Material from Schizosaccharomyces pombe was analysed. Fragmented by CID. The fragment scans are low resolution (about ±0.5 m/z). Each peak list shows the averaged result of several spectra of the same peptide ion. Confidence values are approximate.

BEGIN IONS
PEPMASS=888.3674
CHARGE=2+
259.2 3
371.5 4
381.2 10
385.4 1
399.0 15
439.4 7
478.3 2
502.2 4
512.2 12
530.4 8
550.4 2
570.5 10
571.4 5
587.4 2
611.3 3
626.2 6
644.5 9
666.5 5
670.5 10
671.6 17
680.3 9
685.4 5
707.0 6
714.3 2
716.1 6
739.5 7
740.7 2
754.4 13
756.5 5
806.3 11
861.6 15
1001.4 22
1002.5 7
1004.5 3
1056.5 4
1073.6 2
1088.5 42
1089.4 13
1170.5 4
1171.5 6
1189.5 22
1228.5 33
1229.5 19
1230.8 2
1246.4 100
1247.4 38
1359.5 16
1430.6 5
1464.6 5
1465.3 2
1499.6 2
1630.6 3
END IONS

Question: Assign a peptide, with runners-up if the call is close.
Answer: EESALGTSDNSDMYEK - 0.99

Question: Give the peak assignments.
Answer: [(439.4, "y3"), (570.5, "y4"), (685.4, "y5"), (1001.4, "y8"), (1088.5, "y9"), (1189.5, "y10"), (1246.4, "y11"), (1359.5, "y12"), (680.3, "y12 2+"), (1430.6, "y13"), (716.1, "y13 2+"), (530.4, "b5"), (587.4, "b6"), (1004.5, "b10"), (754.4, "y6-H2O"), (1171.5, "y10-H2O"), (1228.5, "y11-H2O"), (671.6, "y12-H2O 2+"), (707.0, "y13-H2O 2+"), (1499.6, "y14-H2O"), (399.0, "b4-H2O"), (512.2, "b5-H2O"), (670.5, "b7-H2O"), (1073.6, "b11-H2O"), (502.2, "a5"), (1002.5, "y8 iso1"), (1089.4, "y9 iso1"), (1229.5, "y11-H2O iso1"), (1247.4, "y11 iso1")]

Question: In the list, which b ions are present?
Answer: b5, b6 and b10.

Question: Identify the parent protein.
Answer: GYF domain-containing protein mpd2 (mpd2, O36025), residues 537 to 552.

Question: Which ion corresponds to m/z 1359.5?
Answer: The peak at m/z 1359.5 belongs to y12, i.e. the last 12 residues (LGTSDNSDMYEK), charge 1+.

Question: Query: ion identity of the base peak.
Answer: The m/z 1246.4 peak is y11, meaning the last 11 residues (GTSDNSDMYEK), charge 1+.